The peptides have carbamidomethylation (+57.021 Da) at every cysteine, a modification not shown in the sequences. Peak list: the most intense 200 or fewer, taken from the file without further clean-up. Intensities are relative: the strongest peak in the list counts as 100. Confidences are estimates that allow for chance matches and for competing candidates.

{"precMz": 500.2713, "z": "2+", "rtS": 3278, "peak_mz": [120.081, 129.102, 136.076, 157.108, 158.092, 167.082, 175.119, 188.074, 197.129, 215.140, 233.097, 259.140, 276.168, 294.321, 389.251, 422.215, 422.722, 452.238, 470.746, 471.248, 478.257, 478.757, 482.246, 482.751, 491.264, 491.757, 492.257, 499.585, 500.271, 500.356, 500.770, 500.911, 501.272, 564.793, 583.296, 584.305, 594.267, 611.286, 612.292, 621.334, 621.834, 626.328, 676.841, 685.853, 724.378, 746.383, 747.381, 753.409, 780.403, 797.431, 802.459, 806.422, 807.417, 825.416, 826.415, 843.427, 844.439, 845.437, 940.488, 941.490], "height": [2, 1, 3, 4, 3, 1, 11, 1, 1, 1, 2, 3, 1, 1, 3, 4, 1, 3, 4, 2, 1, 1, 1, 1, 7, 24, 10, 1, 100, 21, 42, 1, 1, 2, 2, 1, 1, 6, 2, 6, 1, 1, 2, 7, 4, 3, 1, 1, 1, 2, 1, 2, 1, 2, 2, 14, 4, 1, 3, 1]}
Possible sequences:
#1 RPGGNEITR (confidence 99%)
PTMs: none
Molecular formula: C40H70N16O14
Calculated mass: 998.5257 Da
Error: +2.3 ppm
Intensity explained: 76%
Bond coverage: 6 of 8
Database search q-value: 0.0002
Protein match: Fibrinogen alpha chain (FGA, P02671)
Protein's organism: Homo sapiens
Cleavage: one end was not made by the enzyme
Residues the ladder does not order: G3-N5
Annotated peaks: 175.119 = y1, 276.168 = y2, 389.251 = y3, 746.383 = y7, 843.427 = y8, 422.215 = y8^2+, 482.246 = b5, 611.286 = b6, 724.378 = b7, 825.416 = b8, 157.108 = y1-H2O, 158.092 = y1-NH3, 259.140 = y2-NH3, 594.267 = b6-NH3, 583.296 = a6, 797.431 = a8, 491.264 = parent-H2O^2+, 491.757 = parent-NH3^2+, 500.271 = parent^2+, 197.129 = IT-H2O internal, 215.140 = IT internal, 492.257 = parent-NH3^2+ isotope, 500.770 = parent^2+ isotope, 501.272 = parent^2+ 2nd isotope, 612.292 = b6 isotope, 747.381 = y7 isotope, 826.415 = b8 isotope

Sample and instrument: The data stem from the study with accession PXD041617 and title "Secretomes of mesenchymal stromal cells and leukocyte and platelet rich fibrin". Sample source (organism): Homo sapiens. Sample conditions: material: L-PRF conditioned medium; extract: conditioned medium, 3 kDa ultrafiltration. Protease: trypsin. Precursors were fragmented using HCD; instrument: LTQ Orbitrap Elite.